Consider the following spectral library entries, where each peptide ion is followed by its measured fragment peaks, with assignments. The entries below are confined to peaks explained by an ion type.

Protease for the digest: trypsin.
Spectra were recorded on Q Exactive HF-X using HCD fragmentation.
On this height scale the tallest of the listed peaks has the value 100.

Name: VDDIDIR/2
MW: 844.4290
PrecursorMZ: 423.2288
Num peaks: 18
158.09 3 y1-17
175.12 19 y1
187.11 29 a2
201.13 7 internal DI-28
215.11 22 b2
229.12 4 internal DI
231.06 2 internal DD
271.18 3 y2-17
288.21 100 y2
330.13 11 b3
344.15 3 internal DDI
386.21 3 y3-17
403.24 15 y3
459.18 3 internal DDID
516.32 20 y4
631.35 52 y5
728.37 4 y6-18
746.38 69 y6
Reliability: 99%

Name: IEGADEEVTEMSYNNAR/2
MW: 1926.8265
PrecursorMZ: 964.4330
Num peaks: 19
175.12 18 y1
215.14 22 a2
243.14 30 b2
300.16 25 b3
360.20 10 y3
373.14 15 internal EGAD
374.12 10 internal DEE
474.25 15 y4
637.31 19 y5
724.35 47 y6
744.31 12 b7
843.38 10 b8
855.39 47 y7
984.43 38 y8
1085.48 100 y9
1184.56 46 y10
1313.60 24 y11
1442.64 13 y12
1557.67 16 y13
Reliability: 99%

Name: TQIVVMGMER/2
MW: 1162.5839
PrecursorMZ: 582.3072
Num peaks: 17
101.07 3 imm. Q
175.12 12 y1
185.17 4 internal IV-28
202.12 5 a2
212.11 6 b2-18
213.09 3 b2-17
213.16 4 internal IV
230.12 100 b2
326.18 3 b3-17
343.20 28 b3
442.27 6 b4
492.23 16 y4
623.27 25 y5
722.34 45 y6
821.41 58 y7
934.50 62 y8
1045.53 3 y9-17
Reliability: 99%

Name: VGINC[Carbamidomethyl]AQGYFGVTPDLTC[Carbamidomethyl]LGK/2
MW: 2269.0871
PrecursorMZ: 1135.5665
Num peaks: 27
204.14 20 y2
270.18 8 b3
275.08 15 internal NC[Carbamidomethyl]
285.16 8 internal GIN
317.22 13 y3
346.12 9 internal NC[Carbamidomethyl]A
384.23 14 b4
477.26 28 y4
544.26 9 b5
578.31 28 y5
615.30 10 b6
691.39 26 y6
726.33 10 b7-17
743.36 14 b7
903.47 100 y8
946.42 8 b9-17
963.45 12 b9
1004.52 79 y9
1103.59 13 y10
1126.55 8 p-18^2+
1160.62 58 y11
1266.61 10 b12
1307.69 57 y12
1470.75 17 y13
1527.77 41 y14
1638.81 12 y15-17
1726.88 10 y16
Reliability: 99%

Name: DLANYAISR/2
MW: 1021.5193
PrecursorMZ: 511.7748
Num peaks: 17
136.08 18 imm. Y
158.09 6 y1-17
175.12 29 y1
186.09 5 internal AN
201.13 100 a2
229.12 42 b2
245.13 3 y2-17
262.16 8 y2
300.16 7 b3
349.15 4 internal ANY
375.24 12 y3
446.28 25 y4
609.34 24 y5
706.36 4 y6-17
723.39 32 y6
777.40 6 y7-17
794.43 46 y7
Reliability: 99%